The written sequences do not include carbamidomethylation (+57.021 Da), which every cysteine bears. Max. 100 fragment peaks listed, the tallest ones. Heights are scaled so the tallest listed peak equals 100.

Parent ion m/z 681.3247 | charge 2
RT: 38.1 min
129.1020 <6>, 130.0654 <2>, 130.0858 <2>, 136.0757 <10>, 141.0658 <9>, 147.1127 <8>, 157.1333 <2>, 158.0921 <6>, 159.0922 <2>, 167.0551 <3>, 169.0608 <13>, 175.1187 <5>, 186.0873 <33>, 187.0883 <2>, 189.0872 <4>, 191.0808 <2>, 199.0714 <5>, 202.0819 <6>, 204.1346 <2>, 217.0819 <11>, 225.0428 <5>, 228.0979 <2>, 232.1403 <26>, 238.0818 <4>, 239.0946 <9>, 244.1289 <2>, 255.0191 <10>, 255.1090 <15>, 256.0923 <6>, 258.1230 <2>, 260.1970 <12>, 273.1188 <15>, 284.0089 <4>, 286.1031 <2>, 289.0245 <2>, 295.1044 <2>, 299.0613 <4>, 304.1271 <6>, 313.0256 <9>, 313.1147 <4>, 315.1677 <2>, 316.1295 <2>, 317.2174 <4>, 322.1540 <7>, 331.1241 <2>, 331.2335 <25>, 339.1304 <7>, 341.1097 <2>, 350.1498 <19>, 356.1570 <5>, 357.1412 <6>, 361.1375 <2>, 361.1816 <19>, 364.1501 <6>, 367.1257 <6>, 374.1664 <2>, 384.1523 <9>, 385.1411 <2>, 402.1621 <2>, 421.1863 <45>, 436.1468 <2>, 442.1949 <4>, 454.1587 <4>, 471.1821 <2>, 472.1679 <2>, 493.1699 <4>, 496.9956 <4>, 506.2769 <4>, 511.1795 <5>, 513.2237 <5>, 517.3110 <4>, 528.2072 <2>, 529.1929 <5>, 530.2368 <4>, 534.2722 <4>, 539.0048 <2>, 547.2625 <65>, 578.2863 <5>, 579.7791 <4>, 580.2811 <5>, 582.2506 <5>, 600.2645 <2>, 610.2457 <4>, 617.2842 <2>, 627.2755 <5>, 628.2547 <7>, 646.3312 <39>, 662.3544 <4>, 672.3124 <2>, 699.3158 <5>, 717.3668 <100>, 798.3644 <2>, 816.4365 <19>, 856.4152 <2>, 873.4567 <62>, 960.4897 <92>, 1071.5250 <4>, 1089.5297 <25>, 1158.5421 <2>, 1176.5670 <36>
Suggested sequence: ANSESGVAVWEGR
Chance of being right: 99%
PTMs: none
Molecular formula: C57H88N18O21
Monoisotopic mass: 1360.6371 Da
Bond coverage: 11 of 12
Neutral mass: 1360.635 Da
Residues the ladder does not order: A1-N2
Labelled peaks: a2 at 158.0921, W immonium at 159.0922, b2-NH3 at 169.0608, y1 at 175.1187, b2 at 186.0873, b2+i at 187.0883, int SE-CO at 189.0872, int SE-H2O at 199.0714, int NS at 202.0819, int SE at 217.0819, y2 at 232.1403, int SGV at 244.1289, b3-H2O at 255.1090, b3-NH3 at 256.0923, b3 at 273.1188, int NSE-H2O at 313.1147, int SGVA at 315.1677, int WE at 316.1295, int NSE at 331.1241, int SESG at 361.1375, y3 at 361.1816, a4 at 374.1664, b4-H2O at 384.1523, b4 at 402.1621, b5-H2O at 471.1821, b5-NH3 at 472.1679, b6-H2O at 528.2072, b6-NH3 at 529.1929, y4-NH3 at 530.2368, y4 at 547.2625, y11-H2O(2+) at 579.7791, y11-H2O(2+)+i at 580.2811, b7-H2O at 627.2755, b7-NH3 at 628.2547, y5 at 646.3312, y6 at 717.3668, b9-NH3 at 798.3644, y7 at 816.4365, y8 at 873.4567, y9 at 960.4897, y10-H2O at 1071.5250, y10 at 1089.5297, y11 at 1176.5670

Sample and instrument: The material is from Homo sapiens. Fragmentation: HCD.